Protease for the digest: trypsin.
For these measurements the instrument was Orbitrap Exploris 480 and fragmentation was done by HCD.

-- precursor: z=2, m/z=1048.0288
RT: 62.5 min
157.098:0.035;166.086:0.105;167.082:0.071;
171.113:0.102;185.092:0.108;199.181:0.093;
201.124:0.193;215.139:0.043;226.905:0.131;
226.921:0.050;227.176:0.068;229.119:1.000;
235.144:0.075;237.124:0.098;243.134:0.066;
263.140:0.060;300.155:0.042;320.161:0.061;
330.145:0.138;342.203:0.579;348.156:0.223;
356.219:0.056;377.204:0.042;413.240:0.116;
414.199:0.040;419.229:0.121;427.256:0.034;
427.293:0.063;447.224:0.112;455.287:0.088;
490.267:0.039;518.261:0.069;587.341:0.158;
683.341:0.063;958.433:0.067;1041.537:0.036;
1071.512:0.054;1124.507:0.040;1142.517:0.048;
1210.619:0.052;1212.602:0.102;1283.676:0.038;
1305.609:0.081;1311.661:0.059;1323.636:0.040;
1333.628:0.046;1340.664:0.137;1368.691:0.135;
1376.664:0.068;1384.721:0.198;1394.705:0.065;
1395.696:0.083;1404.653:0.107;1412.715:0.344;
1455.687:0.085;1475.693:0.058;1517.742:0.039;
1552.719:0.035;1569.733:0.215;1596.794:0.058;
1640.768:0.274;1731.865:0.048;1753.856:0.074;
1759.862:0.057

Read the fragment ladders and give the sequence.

Since the precursor at m/z 1048.0288 has charge 2+, its neutral mass is 2094.043 Da.

The y ions, taken from the C-terminus, build up from water plus a proton (19.018):
y1 166.086: +147.068 = F
y2 237.124: +71.038 = A
y 683.341: +446.217 = a gap of unknown composition
y 1041.537: +358.196 = a gap of unknown composition
y 1212.602: +171.065 = a mass that would fit G + N
y 1340.664: +128.062 = Q
y 1455.687: +115.023 = D
y 1569.733: +114.046 = N
y 1640.768: +71.035 = A
y 1753.856: +113.088 = L/I
Mass difference, last y ion to MH+: 341.19 = a gap of unknown composition

b ions, from the N-terminus, starting at a proton (1.007):
b2 229.119: +228.112 = a mass that would fit D + L/I, or E + V, or M + P
b3 342.203: +113.084 = L/I
b4 455.287: +113.084 = L/I
b 1210.619: +755.332 = a gap of unknown composition
b 1311.661: +101.042 = T
b 1412.715: +101.054 = T
b 1596.794: +184.079 = a mass that would fit P + S
b 1759.862: +163.068 = Y
From the end of the b ladder to the whole peptide (MH+, less water): 317.18 = a gap of unknown composition

b 1210.619 plus y 1041.537 differs from the neutral mass plus two protons by 156.10 = R
b 1759.862 plus y 237.124 differs from the neutral mass plus two protons by 99.07 = V

Together the steps give [228.112 Da]LLANDQ[171.065 Da]RTT[184.079 Da]YVAF, with each open stretch written as its mass. L is written for L/I.

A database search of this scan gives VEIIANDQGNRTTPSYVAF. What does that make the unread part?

228.112: VE, 228.111 by calculation
171.065: GN, 171.064 by calculation
184.079: PS, 184.085 by calculation
The whole peptide comes to 2094.038 Da, against 2094.043 measured.

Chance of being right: 0.99
Ions assigned:
* 157.098 = internal PS-CO
* 166.086 = y1
* 167.082 = internal PS-H2O
* 171.113 = internal VA
* 185.092 = internal PS
* 199.181 = internal II-CO
* 201.124 = a2
* 215.139 = internal EI-CO
* 227.176 = internal II
* 229.119 = b2
* 235.144 = internal YV-CO
* 237.124 = y2
* 243.134 = internal EI
* 263.140 = internal YV
* 300.155 = internal TTP
* 330.145 = internal PSY-H2O
* 342.203 = b3
* 348.156 = internal PSY
* 356.219 = internal EII
* 414.199 = internal IAND
* 427.256 = internal EIIA
* 427.293 = a4
* 447.224 = internal PSYV
* 455.287 = b4
* 518.261 = internal PSYVA
* 683.341 = y6
* 1041.537 = y9
* 1210.619 = b11
* 1212.602 = y11
* 1283.676 = a12
* 1311.661 = b12
* 1323.636 = y12-NH3
* 1340.664 = y12
* 1384.721 = a13
* 1394.705 = b13-H2O
* 1395.696 = b13-NH3
* 1412.715 = b13
* 1455.687 = y13
* 1569.733 = y14
* 1596.794 = b15
* 1640.768 = y15
* 1731.865 = a16
* 1753.856 = y16
* 1759.862 = b16